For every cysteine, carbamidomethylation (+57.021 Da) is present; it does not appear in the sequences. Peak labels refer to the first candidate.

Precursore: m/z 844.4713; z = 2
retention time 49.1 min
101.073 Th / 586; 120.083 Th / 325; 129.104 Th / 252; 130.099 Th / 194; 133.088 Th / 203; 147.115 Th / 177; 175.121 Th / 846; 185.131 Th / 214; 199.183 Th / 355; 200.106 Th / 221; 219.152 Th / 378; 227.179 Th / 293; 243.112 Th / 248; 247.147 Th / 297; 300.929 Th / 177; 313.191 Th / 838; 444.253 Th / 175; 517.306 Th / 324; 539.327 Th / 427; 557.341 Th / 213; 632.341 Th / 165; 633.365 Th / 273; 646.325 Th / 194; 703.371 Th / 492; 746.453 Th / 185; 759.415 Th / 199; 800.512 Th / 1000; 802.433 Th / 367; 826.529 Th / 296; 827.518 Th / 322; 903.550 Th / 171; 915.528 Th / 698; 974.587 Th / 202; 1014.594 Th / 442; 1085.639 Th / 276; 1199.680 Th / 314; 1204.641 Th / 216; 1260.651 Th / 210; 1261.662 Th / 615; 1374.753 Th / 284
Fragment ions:
| m/z | ion |
|---|---|
| 101.073 | Imm-Q |
| 120.083 | Imm-F |
| 129.104 | y1-H2O |
| 147.115 | y1 |
| 219.152 | a2 |
| 247.147 | b2 |
| 517.306 | y5 |
| 632.341 | y6 |
| 703.371 | y7 |
| 802.433 | y8 |
| 915.528 | y9 |
| 1014.594 | y10 |
| 1085.639 | y11 |
| 1199.680 | y12 |
Interpretation: VFNQNAVLVADGAIEK
Conf.: 90%
Alternatives: none found
Error: +20.1 ppm
Matched intensity: 37%
Bond coverage: 10 of 15
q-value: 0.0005
Observed mass: 1686.928 Da
Order taken from the database: V1-F2, N3-Q4, G12-E15

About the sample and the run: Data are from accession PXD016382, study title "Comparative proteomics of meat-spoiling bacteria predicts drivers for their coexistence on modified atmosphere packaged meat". Sample conditions: material: bacterial cells; medium: meat simulation medium; time: exponential growth phase. Proteins were subjected to digestion with trypsin. The measurements used Q Exactive HF-X as the mass spectrometer and HCD for fragmentation.